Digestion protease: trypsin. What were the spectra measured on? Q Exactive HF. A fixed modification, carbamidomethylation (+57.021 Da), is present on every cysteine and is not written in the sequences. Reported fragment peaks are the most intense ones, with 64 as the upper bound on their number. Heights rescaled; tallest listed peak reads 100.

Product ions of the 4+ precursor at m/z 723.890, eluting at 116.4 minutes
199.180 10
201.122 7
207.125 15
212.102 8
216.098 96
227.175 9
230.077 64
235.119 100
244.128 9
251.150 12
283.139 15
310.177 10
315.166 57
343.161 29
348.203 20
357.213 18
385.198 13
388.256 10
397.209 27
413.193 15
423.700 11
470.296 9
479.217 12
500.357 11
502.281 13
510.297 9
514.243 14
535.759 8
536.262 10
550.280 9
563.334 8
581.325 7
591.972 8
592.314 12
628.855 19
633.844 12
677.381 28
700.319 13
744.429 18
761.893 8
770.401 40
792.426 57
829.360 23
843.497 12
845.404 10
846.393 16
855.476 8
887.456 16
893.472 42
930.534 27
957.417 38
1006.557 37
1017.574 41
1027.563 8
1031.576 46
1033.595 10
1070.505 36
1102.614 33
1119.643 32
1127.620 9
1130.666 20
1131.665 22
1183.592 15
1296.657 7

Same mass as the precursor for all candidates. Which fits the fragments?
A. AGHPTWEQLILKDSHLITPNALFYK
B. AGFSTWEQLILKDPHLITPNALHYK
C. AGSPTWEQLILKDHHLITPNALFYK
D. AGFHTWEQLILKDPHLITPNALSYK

Answer: D
Matched b and y fragment ions: 1 for A, 2 for B, 2 for C and 23 for D.

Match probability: 99%
Peaks accounted for:
y2	310.177
y3	397.209
y4	510.297
y5	581.325
y7	792.426
y8	893.472
y9	1006.557
y10	1119.643
y11^2	628.855
y12^2	677.381
y15^2	855.476
b4	413.193
b5	514.243
b6	700.319
b7	829.360
b8	957.417
b8^2	479.217
b9	1070.505
b9^2	535.759
b10	1183.592
b13^2	770.401
b15^2	887.456
b15^3	591.972
y10-NH3	1102.614
b13-NH3^2	761.893
a4	385.198
int LI-CO	199.180
int LS	201.122
int PH-CO	207.125
int PN	212.102
int LI	227.175
int PH	235.119
int KD	244.128
int HL	251.150
int PNA	283.139
int PHL	348.203
int LKD	357.213
int ILKD	470.296
b9^2 M+1	536.262
Likely also present: TNVIGTLNMLGLAK/2 at m/z 722.91, with b2 216.098, b3 315.166, y4 388.256, y10 1017.574, y11 1130.666